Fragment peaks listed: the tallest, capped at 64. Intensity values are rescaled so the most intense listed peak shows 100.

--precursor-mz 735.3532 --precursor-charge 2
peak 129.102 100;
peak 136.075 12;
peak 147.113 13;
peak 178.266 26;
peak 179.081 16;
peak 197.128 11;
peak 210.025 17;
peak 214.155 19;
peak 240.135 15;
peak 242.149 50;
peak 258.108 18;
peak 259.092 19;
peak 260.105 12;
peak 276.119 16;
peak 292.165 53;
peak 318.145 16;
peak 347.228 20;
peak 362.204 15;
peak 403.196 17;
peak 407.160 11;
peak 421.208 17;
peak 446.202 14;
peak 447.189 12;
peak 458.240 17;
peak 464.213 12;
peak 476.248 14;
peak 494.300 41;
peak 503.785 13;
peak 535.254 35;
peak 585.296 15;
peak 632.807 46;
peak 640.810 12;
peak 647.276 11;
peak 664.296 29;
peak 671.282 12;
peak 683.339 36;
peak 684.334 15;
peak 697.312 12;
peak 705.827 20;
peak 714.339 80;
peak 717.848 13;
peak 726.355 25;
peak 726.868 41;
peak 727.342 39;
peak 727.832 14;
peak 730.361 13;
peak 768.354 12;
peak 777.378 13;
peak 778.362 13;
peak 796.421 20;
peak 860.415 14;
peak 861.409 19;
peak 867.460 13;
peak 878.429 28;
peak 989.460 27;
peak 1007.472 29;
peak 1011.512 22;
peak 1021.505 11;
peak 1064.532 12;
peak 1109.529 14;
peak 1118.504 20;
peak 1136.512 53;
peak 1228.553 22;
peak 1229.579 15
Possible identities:
  QLGC[Carbamidomethyl]GSAISFSGSAK (prob. 0.99)
Molecular formula: C61H100N18O22S | Monoisotopic mass: 1468.6980 Da | Precursor mass error: -4.2 ppm | Bond coverage: 7 of 14 | Protein match: Scavenger receptor cysteine-rich type 1 protein M130 (Cd163, Q2VLH6) | Protein positions: 198-212 | Residues whose order the peaks leave open: Q1-L2, G3-C4, G5-S6, S9-S11, G12-A14
Annotation: 129.102 -> y1-H2O+, 147.113 -> y1+, 214.155 -> a2+, 242.149 -> b2+, 362.204 -> y4+, 683.339 -> y7+, 726.355 -> parent-H2O++, 796.421 -> y8+, 867.460 -> y9+, 1011.512 -> y11+, 1228.553 -> y13+

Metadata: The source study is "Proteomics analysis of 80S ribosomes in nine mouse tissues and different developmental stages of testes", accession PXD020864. The sample was obtained from Mus musculus. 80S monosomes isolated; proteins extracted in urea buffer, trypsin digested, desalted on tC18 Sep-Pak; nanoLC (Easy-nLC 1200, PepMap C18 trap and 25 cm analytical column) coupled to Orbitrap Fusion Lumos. Digestion of the proteins employed trypsin. For these measurements the instrument was Orbitrap Fusion Lumos and fragmentation was done by HCD.